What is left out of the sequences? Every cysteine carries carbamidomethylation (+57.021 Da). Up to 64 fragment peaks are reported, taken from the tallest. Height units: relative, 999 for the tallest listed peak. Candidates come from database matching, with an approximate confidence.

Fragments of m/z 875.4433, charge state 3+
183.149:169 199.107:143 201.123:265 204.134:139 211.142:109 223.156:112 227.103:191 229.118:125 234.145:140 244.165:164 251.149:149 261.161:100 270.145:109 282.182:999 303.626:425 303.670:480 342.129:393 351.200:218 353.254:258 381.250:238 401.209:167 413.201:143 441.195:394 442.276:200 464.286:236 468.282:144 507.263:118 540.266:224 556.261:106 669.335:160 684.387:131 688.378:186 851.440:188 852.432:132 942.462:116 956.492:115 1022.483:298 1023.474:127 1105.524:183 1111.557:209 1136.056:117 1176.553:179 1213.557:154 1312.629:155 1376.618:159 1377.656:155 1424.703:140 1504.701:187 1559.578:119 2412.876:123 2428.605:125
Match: PALVSIPEDVVQAEAGGM[Oxidation]HTVCLSK (90%)
Mods: oxidation on M18 | Formula: C112H186N30O38S2 | Monoisotopic mass: 2623.2986 Da | Precursor mass error: +3.6 ppm | Bond coverage: 11 of 24 | Organism: Homo sapiens | Order taken from the database: P1-L3, P7-V11, A13-E14, G16-T20, C22-L23, S24-K25
Assignments: 234.145 = y2; 282.182 = b3; 303.670 = y5^2+; 342.129 = int. PED; 353.254 = a4; 381.250 = b4; 468.282 = b5; 507.263 = y4; 540.266 = int. PEDVV; 1022.483 = y19^2+; 1105.524 = y10; 1176.553 = y11; 1312.629 = y13-CH4SO; 1376.618 = y13; 1504.701 = y14

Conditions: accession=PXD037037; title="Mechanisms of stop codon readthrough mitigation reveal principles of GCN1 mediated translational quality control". Organisms in this study: Caenorhabditis elegans and Homo sapiens. Cleavage enzyme: trypsin. Instrument and fragmentation method: Q Exactive HF, HCD.